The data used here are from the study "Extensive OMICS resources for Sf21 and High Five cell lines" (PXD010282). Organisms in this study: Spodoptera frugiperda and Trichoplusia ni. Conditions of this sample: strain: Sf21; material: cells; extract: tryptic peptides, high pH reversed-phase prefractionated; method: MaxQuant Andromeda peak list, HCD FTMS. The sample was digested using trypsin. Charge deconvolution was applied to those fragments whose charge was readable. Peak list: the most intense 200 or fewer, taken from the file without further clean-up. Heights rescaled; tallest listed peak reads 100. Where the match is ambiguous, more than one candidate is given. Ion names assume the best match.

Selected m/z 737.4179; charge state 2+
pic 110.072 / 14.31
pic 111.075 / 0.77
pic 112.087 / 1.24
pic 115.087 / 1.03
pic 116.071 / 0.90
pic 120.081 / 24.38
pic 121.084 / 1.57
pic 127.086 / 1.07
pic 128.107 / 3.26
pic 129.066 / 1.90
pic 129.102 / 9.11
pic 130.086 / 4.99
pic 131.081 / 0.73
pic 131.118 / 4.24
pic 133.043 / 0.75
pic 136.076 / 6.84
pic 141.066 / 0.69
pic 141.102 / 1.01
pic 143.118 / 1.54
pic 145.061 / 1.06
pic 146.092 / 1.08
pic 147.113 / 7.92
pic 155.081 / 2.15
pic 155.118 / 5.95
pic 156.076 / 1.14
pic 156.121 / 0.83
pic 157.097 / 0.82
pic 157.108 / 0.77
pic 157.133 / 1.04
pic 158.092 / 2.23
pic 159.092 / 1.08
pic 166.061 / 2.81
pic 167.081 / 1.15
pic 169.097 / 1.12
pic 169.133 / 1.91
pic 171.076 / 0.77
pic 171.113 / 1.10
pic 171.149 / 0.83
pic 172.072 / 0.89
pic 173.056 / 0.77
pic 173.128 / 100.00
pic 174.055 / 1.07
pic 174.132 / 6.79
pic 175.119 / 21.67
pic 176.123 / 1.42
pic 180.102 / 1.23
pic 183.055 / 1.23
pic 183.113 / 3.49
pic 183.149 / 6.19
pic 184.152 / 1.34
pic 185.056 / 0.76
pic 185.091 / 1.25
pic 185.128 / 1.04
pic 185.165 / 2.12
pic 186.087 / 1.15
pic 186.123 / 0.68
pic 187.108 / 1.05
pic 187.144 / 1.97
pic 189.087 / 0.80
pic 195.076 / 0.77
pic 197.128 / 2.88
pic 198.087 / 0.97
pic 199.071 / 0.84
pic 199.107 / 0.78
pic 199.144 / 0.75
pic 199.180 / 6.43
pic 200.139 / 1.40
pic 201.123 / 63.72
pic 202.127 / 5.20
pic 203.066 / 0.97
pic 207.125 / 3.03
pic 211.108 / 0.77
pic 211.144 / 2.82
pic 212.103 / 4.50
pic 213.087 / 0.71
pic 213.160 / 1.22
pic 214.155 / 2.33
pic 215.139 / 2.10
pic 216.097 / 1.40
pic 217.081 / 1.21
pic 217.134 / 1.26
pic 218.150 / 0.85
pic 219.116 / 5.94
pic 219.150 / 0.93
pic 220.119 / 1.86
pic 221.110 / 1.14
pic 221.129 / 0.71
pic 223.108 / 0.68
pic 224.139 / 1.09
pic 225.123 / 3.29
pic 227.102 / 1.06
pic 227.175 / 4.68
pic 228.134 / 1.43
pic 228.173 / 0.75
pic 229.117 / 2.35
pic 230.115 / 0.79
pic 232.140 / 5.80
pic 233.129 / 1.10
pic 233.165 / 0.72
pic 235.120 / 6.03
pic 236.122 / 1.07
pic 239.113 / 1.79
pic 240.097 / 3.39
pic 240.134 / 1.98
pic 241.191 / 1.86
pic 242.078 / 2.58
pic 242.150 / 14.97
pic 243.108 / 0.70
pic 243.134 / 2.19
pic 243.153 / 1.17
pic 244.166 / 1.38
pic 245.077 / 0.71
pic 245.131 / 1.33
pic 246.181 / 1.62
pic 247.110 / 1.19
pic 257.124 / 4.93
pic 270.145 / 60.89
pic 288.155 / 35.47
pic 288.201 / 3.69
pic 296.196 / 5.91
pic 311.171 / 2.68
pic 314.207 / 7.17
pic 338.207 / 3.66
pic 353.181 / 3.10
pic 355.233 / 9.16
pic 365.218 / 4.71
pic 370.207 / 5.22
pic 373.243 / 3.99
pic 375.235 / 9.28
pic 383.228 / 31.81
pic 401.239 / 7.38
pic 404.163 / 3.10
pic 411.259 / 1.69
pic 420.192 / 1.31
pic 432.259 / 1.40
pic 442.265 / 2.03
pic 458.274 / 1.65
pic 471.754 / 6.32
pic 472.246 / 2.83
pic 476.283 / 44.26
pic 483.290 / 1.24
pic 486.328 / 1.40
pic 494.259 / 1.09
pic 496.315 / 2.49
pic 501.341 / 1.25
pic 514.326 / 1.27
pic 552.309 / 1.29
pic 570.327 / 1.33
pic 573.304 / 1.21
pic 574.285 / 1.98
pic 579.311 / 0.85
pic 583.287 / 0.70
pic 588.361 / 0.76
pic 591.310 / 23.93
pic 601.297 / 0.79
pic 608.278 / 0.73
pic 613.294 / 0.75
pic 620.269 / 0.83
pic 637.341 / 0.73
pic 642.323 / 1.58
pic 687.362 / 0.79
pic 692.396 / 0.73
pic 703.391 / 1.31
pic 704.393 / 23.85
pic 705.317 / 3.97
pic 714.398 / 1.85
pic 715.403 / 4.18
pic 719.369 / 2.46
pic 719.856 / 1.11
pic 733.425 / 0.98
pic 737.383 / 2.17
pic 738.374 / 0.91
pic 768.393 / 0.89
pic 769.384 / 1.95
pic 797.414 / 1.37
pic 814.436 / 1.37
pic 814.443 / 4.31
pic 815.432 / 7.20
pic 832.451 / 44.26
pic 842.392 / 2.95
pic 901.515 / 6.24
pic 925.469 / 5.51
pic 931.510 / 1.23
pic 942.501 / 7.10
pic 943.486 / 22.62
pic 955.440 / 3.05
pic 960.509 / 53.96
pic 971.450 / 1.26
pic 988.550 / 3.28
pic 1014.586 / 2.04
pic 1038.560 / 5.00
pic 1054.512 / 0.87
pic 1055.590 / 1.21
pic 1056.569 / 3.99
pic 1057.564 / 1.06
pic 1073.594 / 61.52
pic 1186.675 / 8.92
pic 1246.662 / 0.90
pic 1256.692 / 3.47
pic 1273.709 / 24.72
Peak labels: [(175.12, "y1 +R"), (288.20, "y2 +I"), (375.24, "y3 +S"), (476.28, "y4 +T"), (591.31, "y5 +D"), (704.39, "y6 +I"), (832.45, "y7 +Q"), (960.51, "y8 +Q"), (1073.59, "y9 +L"), (1186.68, "y10 +I"), (1273.71, "y11 +S"), (201.12, "b2 +SI"), (288.16, "b3 +S"), (401.24, "b4 +I"), (514.33, "b5 +L"), (157.11, "y1-H2O"), (158.09, "y1-NH3"), (458.27, "y4-H2O"), (573.30, "y5-H2O"), (574.29, "y5-NH3"), (687.36, "y6-NH3"), (814.44, "y7-H2O"), (815.43, "y7-NH3"), (942.50, "y8-H2O"), (943.49, "y8-NH3"), (471.75, "y8-H2O 2+"), (472.25, "y8-NH3 2+"), (1055.59, "y9-H2O"), (1056.57, "y9-NH3"), (1256.69, "y11-NH3"), (183.11, "b2-H2O"), (270.15, "b3-H2O"), (383.23, "b4-H2O"), (496.32, "b5-H2O"), (173.13, "a2"), (373.24, "a4"), (486.33, "a5"), (171.08, "internal TS-H2O"), (189.09, "internal TS"), (199.07, "internal DT-H2O"), (199.18, "internal IL-CO"), (214.16, "internal LQ-CO"), (217.08, "internal DT"), (227.18, "internal IL"), (229.12, "internal ID"), (242.15, "internal LQ"), (257.12, "internal QQ"), (296.20, "internal ISI-H2O"), (314.21, "internal ISI"), (355.23, "internal ILQ"), (370.21, "internal LQQ"), (442.27, "internal SILQ"), (483.29, "internal ILQQ"), (112.09, "imm. R-NH3"), (174.13, "a2 M+1"), (176.12, "y1 M+1"), (202.13, "b2 M+1"), (243.15, "internal LQ M+1"), (1057.56, "y9-NH3 M+1")]
Candidate sequences: {"SISILQQIDTSIR": 0.99}
Modified residues: none | Calculated monoisotopic mass: 1472.8199 Da | Mass error: +0.9 ppm | Bond coverage: 11 of 12 | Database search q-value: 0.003 | From protein: Eukaryotic initiation factor 4A (LOC118273207, A0A2H1WDX4) | Observed mass: 1472.821 Da | Cleavage: one end was not made by the enzyme | Order taken from the database: S1-I2